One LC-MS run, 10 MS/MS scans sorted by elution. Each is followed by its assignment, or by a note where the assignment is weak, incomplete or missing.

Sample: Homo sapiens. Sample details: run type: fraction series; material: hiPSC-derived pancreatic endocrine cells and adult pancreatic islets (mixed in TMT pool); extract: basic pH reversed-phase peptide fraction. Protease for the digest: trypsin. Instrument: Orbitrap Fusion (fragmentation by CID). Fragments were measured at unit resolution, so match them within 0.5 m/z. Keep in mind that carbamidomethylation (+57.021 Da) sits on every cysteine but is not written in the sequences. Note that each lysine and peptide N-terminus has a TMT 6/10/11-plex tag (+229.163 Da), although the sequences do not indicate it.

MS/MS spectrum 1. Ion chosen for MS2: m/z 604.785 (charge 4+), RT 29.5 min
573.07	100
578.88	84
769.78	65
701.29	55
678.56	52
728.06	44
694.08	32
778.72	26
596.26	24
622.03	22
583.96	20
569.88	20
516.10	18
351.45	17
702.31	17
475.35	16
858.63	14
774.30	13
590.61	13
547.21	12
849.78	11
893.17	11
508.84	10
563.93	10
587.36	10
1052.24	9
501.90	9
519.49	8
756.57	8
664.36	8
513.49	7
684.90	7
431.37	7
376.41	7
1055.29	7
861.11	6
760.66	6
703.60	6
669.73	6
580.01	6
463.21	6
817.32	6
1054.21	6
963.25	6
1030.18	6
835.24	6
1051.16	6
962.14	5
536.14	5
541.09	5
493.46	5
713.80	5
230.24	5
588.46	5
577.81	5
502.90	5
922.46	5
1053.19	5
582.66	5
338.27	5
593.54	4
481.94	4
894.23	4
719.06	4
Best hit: YQQEDHPDIVTCPEHYR, probability 99%
Assigned peaks:
y2	338.27
y5(2+)	351.45
y3	475.35
y12(3+)	508.84
b6(2+)	516.10
y13(3+)	547.21
y9-18(2+)	578.88
y4-17	587.36
y4-17 13C	588.46
b8(2+)	622.03
b9(2+)	678.56
y11(2+)	694.08
y5	701.29
y5 13C	702.31
b10(2+)	728.06
b11-18(2+) or b11-17(2+)	769.78
b11(2+)	778.72
b12-18(2+) or b12-17(2+)	849.78
b12(2+)	858.63

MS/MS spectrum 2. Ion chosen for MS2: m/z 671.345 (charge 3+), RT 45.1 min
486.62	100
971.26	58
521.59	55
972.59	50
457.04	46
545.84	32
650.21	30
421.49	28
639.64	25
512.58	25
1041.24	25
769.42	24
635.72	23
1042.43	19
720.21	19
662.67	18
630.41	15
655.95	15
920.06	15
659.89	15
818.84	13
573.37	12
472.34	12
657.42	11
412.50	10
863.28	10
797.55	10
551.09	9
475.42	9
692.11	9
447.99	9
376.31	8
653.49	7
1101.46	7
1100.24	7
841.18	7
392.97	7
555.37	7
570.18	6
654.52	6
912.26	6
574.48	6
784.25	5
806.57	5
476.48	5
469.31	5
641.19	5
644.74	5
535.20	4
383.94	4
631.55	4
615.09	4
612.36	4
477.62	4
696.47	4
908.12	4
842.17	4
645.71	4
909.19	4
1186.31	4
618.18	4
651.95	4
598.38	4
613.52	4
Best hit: GGGATGPGGAEPGEDTALLR, probability 90%
Assigned peaks:
b10-18(2+)	447.99
b10(2+)	457.04
y4 or b4	472.34
y9(2+)	486.62
b11(2+)	521.59
y10(2+)	551.09
y5 or b5	573.37
b13(2+)	598.38
b6-18	612.36
y12(2+)	615.09
b6	630.41
b6 13C	631.55
b14(2+)	662.67
y14(2+)	692.11
b15(2+) or y15(2+)	720.21
b17-18(2+) or y17-18(2+)	797.55
b18(2+) or y19(2+)	863.28
y9	971.26

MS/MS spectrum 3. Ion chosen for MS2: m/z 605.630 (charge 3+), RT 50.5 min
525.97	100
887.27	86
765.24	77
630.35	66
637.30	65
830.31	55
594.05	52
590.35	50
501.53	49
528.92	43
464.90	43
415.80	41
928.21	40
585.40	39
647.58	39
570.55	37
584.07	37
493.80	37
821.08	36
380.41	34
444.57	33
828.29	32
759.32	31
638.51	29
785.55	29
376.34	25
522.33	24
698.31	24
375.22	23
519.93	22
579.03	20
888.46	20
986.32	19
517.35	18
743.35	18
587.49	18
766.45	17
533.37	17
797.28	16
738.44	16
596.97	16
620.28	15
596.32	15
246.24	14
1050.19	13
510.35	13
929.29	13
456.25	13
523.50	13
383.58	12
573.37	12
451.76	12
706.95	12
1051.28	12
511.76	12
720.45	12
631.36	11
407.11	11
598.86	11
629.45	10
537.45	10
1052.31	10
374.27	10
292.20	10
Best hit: SLAEEQYQDFEAR, probability 99%
Assigned peaks:
y2	246.24
y3	375.22
y6(2+)	383.58
b6(2+)	444.57
y7(2+)	464.90
y4	522.33
b7(2+)	525.97
y8(2+)	528.92
y5-17	620.28
b4	630.35
b4 13C	631.36
y5	637.30
b9(2+)	647.58
b5	759.32
y6	765.24
b11(2+)	785.55
b12(2+)	821.08
b6	887.27
b6 13C	888.46
y7	928.21
y7 13C	929.29

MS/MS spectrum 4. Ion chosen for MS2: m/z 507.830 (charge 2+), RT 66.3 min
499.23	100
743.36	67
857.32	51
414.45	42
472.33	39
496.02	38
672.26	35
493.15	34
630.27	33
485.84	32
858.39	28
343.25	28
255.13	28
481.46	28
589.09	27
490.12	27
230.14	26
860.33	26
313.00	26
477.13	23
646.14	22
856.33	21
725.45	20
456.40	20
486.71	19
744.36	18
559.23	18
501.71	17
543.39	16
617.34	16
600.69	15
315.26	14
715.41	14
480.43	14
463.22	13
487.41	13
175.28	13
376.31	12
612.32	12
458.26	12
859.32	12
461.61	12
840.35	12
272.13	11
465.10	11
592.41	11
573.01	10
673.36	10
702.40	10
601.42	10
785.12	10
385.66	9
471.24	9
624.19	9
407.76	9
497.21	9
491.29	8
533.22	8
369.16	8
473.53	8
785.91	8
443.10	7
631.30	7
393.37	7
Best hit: LLSSLPR, probability 90%; LISSLPR, probability 10%
Assigned peaks (first sequence):
y2-17	255.13
y2	272.13
a1	315.26
b1	343.25
b2	456.40
y4	472.33
parent-18(2+)	499.23
b3	543.39
y5	559.23
b4-18	612.32
b4	630.27
b4 13C	631.30
y6	672.26
y6 13C	673.36
b5-18	725.45
b5	743.36
b5 13C	744.36
b6	840.35

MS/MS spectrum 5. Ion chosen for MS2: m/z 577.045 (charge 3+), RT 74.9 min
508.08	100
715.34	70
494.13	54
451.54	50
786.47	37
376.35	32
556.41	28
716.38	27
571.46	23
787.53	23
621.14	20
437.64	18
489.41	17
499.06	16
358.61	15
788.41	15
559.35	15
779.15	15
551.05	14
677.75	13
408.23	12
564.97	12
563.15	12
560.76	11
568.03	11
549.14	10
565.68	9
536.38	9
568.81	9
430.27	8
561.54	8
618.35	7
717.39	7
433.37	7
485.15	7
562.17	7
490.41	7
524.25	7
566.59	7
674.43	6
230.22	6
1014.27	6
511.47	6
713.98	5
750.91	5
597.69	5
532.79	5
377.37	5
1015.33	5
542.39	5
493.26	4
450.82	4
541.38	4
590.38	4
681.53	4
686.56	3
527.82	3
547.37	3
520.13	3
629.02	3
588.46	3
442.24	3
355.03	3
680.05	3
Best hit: KINSLPEIK, probability 99%
Assigned peaks:
y4(2+)	358.61
y1	376.35
y1 13C	377.37
b3(2+)	408.23
b4(2+)	451.54
y2	489.41
y2 13C	490.41
b5-18(2+)	499.06
b5(2+)	508.08
b6(2+)	556.41
a1	559.35
parent-18(3+)	571.46
y3	618.35
b7(2+)	621.14
b8(2+)	677.75
y4	715.34
y4 13C	716.38
a3	786.47

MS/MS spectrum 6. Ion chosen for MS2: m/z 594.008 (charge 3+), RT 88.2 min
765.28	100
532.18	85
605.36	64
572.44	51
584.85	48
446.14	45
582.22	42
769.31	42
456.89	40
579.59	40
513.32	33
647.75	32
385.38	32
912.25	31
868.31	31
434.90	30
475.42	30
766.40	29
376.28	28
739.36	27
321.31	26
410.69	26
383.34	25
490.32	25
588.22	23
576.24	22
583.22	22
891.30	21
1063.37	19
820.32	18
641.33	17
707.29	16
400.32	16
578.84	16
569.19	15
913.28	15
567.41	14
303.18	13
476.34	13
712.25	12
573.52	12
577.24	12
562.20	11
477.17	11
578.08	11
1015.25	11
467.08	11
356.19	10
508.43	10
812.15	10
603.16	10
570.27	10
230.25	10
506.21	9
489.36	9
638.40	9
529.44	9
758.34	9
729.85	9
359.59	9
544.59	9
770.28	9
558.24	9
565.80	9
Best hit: GIIQQVFPVHEQR, probability 99%
Assigned peaks:
y2	303.18
y6(2+)	383.34
b2	400.32
b6(2+)	434.90
y7(2+)	456.89
y8(2+)	506.21
b7(2+)	508.43
b3	513.32
y4	569.19
parent-18(3+)	588.22
b4	641.33
b11(2+)	739.36
y6	765.28
y6 13C	766.40
b5	769.31
b5 13C	770.28
b6	868.31
y7	912.25
y7 13C	913.28

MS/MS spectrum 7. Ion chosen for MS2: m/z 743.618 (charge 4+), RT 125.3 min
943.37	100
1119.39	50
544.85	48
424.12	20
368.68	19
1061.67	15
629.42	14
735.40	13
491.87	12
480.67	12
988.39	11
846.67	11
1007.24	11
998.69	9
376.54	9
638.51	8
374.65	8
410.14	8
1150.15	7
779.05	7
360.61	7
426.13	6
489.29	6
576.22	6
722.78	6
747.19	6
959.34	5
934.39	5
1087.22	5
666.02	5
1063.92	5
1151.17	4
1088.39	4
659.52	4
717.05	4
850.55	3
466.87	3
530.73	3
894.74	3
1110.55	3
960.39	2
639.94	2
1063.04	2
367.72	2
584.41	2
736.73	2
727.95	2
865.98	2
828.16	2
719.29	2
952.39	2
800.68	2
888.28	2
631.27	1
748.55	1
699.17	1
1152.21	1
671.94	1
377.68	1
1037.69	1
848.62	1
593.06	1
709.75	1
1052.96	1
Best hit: HCGYVLQPSTMRDEAFDPFDK, probability 99%
Assigned peaks:
y4(2+)	368.68
b4(2+)	374.65
y1	376.54
y1 13C	377.68
b5(2+)	424.12
y5(2+)	426.13
b6(2+)	480.67
b3	584.41
y14(3+)	629.42
y3	638.51
b5	846.67
y5	850.55
y13(2+)	894.74
y14(2+)	943.37
b15(2+)	988.39
y15(2+)	1007.24
b16(2+)	1061.67
y16(2+)	1063.92
b17(2+)	1119.39

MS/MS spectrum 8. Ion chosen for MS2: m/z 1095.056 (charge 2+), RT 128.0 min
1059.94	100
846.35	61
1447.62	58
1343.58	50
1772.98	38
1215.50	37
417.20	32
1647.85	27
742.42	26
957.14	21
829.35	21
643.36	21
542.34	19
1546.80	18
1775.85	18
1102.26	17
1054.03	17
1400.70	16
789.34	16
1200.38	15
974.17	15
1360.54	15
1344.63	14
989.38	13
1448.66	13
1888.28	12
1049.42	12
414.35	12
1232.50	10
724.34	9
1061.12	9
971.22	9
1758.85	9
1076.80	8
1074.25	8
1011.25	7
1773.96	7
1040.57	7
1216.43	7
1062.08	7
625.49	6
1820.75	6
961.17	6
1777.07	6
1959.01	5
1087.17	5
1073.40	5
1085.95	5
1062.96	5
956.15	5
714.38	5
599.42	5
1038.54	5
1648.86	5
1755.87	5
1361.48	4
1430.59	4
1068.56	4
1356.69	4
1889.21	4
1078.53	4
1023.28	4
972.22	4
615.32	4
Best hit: AIQTVSCLLQGPCDAGNR, probability 99%
Assigned peaks:
b2	414.35
y4	417.20
b3	542.34
a4	615.32
b4-18	625.49
b4	643.36
a5	714.38
b5-18 or y13(2+)	724.34
b5	742.42
y7	789.34
b6 or y8-17	829.35
y8	846.35
y9	974.17
b7	989.38
parent-18(2+)	1085.95
y11	1200.38
b9	1215.50
b9 13C	1216.43
b10	1343.58
b10 13C	1344.63
y12	1360.54
y12 13C	1361.48
b11	1400.70
y13-17	1430.59
y13	1447.62
y13 13C	1448.66
y14	1546.80
y15	1647.85
y15 13C	1648.86
b14-17	1755.87
y16-17	1758.85
b14	1772.98
b14 13C	1773.96
y16	1775.85

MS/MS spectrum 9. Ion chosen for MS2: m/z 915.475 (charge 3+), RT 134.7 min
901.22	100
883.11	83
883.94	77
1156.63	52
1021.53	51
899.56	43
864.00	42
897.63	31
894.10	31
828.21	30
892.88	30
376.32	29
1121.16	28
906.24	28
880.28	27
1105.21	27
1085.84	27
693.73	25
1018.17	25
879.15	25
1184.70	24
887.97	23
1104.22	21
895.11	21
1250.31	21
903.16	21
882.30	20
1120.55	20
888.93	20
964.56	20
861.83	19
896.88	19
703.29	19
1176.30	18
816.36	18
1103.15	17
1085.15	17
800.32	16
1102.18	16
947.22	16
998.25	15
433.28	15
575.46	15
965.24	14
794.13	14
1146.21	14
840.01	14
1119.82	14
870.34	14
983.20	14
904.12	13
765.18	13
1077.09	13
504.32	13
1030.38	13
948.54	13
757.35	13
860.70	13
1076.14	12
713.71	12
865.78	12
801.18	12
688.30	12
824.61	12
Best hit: ETHNAESPDFQLQAMIQAAGK, probability 99%
Assigned peaks:
y1	376.32
y2	433.28
y3	504.32
y4	575.46
y5	703.29
y6 or y13-18(2+)	816.36
b13(2+)	864.00
b14(2+)	899.56
b15(2+)	965.24
b16(2+)	1021.53
b17(2+)	1085.84
b18(2+)	1121.16
b19(2+)	1156.63

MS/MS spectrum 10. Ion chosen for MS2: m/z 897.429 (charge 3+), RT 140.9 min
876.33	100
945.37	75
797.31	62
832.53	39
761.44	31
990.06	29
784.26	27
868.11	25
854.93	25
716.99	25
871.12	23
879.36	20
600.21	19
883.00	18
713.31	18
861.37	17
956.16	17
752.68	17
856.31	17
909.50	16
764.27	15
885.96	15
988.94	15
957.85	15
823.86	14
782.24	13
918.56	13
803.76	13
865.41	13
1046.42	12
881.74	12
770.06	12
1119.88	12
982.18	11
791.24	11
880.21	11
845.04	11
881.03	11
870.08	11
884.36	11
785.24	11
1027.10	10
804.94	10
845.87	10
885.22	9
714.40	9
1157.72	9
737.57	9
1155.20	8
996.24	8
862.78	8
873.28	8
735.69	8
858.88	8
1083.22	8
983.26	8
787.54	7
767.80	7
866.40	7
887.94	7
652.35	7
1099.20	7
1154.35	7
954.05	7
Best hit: SFVEVNEEGTEAAAATAAIM(ox)M(ox)MR, probability 35%; SFVEVNEEGTEAAAATAAIM(ox)MM(ox)R, probability 30%; SFVEVNEEGTEAAAATAAIMM(ox)M(ox)R, probability 20%
Assigned peaks (first sequence):
y4	600.21
y5	713.31
y5 13C	714.40
y14(2+)	735.69
b12(2+)	761.44
y15(2+)	764.27
y6	784.26
y6 13C	785.24
b5	791.24
b13(2+)	797.31
b14(2+)	832.53
b15-18(2+)	858.88
b15(2+)	868.11
b16(2+)	918.56
b17(2+)	954.05
y8	956.16